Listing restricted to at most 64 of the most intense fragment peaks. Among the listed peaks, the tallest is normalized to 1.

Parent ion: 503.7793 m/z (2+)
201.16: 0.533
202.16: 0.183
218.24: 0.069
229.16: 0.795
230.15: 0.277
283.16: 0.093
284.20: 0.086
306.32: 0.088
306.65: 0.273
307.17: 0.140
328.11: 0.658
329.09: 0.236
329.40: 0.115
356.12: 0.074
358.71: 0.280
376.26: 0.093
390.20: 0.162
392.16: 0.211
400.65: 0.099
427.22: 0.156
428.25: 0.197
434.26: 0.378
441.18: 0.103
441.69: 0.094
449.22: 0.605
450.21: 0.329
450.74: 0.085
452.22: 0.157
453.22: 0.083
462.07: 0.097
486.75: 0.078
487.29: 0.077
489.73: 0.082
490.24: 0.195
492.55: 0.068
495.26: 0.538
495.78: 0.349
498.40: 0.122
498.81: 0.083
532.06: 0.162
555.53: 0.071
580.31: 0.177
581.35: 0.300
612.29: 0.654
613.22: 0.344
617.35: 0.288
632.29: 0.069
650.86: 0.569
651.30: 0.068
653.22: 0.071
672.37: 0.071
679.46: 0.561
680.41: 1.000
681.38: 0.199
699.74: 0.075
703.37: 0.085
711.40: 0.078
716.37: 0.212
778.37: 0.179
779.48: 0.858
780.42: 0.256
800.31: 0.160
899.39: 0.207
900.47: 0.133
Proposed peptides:
1. DLVVQFSAK	98%
PTMs: none; Molecular formula: C46H75N11O14; Theoretical neutral mass: 1005.5495 Da; Intensity explained: 22%; Backbone bonds with an ion: 5 of 8; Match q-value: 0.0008
Ions assigned: 218.24 = y2, 452.22 = y4, 580.31 = y5, 679.46 = y6, 778.37 = y7, 229.16 = b2, 328.11 = b3, 427.22 = b4, 555.53 = b5, 201.16 = a2

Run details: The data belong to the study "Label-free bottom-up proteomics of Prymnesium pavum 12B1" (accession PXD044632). The sample under study is from Prymnesium parvum. Bottom-up label-free proteomics of the haptophyte alga Prymnesium parvum strain 12B1, aimed at finding tryptic peptides that confirm expression of the putative giant PKZILLA polyketide synthase proteins. One cell pellet was digested and injected three times as technical replicates. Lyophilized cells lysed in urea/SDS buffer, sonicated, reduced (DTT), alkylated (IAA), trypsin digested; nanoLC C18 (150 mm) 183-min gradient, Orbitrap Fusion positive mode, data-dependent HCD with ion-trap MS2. Sample conditions: strain: 12B1; material: lyophilized cell pellet; extract: tryptic peptides (urea/SDS lysate). The digestion used trypsin. Instrument used: Orbitrap Fusion. Fragmentation used: CID. Low-resolution MS/MS; allow 0.5 m/z on fragment masses.